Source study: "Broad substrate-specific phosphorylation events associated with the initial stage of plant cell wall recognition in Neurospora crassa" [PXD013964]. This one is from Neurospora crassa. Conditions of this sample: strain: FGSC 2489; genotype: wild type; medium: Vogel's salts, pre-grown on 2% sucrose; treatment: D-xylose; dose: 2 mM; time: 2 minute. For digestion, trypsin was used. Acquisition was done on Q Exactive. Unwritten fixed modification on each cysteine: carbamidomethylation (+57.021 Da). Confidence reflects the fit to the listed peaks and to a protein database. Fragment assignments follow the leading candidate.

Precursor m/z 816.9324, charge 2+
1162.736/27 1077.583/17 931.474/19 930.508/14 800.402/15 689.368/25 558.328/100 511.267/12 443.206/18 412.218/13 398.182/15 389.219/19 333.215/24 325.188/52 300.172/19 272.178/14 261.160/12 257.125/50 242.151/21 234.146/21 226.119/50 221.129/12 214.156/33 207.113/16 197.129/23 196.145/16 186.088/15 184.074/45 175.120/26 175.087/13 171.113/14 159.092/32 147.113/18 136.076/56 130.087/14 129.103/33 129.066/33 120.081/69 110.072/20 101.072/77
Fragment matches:
a2	101.072
Imm-F	120.081
b2	129.066
y1-H2O	129.103
y1-NH3	130.087
y1	147.113
Imm-W	159.092
int(GQ)	186.088
int(LQ-CO)	214.156
int(PQ)	226.119
y2	234.146
int(LQ)	242.151
b3	257.125
int(LF)	261.160
int(WL-CO)	272.178
int(WL)	300.172
int(PQV)	325.188
y3	333.215
int(FLQ)	389.219
int(PQVS)	412.218
b4	443.206
y5	558.328
y6	689.368
y7-NH3	800.402
y8	930.508
y9	1077.583
Call: AGQWLFLQMPQVSK
Conf.: high
Modified residues: none | Molecular formula: C76H117N19O19S | Precursor mass error: +0.5 ppm | Explained intensity: 72% | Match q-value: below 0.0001 | Organism: Neurospora crassa | Precursor neutral mass: 1631.850 Da